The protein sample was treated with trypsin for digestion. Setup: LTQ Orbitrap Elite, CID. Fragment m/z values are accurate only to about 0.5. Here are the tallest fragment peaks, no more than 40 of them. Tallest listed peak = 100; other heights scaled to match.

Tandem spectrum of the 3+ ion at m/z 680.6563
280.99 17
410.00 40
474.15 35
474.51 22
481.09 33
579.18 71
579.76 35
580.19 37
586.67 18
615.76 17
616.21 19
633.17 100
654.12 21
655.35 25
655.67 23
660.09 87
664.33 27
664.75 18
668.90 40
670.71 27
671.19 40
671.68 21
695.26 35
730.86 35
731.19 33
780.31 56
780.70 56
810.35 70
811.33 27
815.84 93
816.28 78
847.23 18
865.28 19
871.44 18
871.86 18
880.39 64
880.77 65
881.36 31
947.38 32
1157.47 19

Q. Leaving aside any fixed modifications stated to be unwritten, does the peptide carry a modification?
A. Yes. On the peptide: acetylation on the N-terminus.

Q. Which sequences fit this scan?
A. (ac)-THEAVDSTPLHGTGWSFR (almost certain)

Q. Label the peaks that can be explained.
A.
280.99	b2
410.00	b3
474.15	y8++
481.09	b4
579.18	y10++
616.21	b11++
633.17	y17+++
664.33	y12-H2O++
695.26	b6
730.86	y13++
780.31	y14++
810.35	y7
811.33	y7 13C
815.84	y15++
865.28	b8-H2O
871.44	y16-H2O++
880.77	y16++
947.38	y8
1157.47	y10